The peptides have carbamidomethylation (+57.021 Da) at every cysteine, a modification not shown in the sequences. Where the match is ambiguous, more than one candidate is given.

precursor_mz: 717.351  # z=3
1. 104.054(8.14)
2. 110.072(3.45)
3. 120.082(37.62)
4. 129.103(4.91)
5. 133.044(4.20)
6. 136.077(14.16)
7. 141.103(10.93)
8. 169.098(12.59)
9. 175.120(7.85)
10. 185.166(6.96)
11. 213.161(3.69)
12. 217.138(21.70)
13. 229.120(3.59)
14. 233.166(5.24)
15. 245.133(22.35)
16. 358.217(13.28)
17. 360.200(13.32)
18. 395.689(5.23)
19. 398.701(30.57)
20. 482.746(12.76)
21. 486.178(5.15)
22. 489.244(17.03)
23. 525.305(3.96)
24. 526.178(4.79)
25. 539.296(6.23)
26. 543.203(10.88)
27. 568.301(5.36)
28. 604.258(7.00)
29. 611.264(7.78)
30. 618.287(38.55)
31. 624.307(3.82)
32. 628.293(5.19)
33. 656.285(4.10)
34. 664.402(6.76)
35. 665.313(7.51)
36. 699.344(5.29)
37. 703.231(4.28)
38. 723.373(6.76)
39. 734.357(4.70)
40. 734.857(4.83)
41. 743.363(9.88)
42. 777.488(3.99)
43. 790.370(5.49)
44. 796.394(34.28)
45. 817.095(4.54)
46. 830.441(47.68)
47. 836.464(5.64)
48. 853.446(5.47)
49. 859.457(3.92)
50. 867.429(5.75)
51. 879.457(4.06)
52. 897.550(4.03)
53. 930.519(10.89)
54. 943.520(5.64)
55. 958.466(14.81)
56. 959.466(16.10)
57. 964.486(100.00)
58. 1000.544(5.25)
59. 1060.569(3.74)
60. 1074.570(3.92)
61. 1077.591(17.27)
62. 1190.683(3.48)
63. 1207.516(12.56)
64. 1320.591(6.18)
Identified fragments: [(175.12, "y1"), (360.20, "y3"), (489.24, "y4"), (618.29, "y5"), (830.44, "y7"), (943.52, "y8"), (1000.54, "y9"), (743.36, "y14++"), (245.13, "b2"), (358.22, "b3"), (665.31, "b5"), (1207.52, "b11"), (1320.59, "b12"), (699.34, "y6-H2O"), (734.36, "y14-H2O++"), (734.86, "y14-NH3++"), (217.14, "a2"), (486.18, "internal PGCGN"), (543.20, "internal PGCGNG"), (104.05, "immonium M"), (120.08, "immonium F"), (133.04, "immonium C(cam)")]
Rank 1: MLLFCPGCGNGLIVEEGQR (prob. 0.99)
Modified residues: only the fixed ones
Elemental formula: C91H148N26O28S3
Share of listed intensity explained: 42%
Backbone bonds with an ion: 10 of 18
Source protein: DNA-directed RNA polymerase III subunit RPC10 (POLR3K, Q9Y2Y1)
Residues: 1-19
Taxon: Homo sapiens
Precursor neutral mass: 2149.031 Da
Residues the ladder does not order: M1-L2, F4-C5, P6-N10, I13-V14, G17-Q18

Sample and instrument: Species sampled: Homo sapiens. Sample details: extract: whole proteome; method: triplex SILAC (light/medium/heavy), basic reversed-phase fractionation, Q Exactive; silac mix: light DMSO, medium lenalidomide 1 uM, heavy lenalidomide 10 uM; fraction: 21. The sample was digested using trypsin. The peptide ions were fragmented by HCD.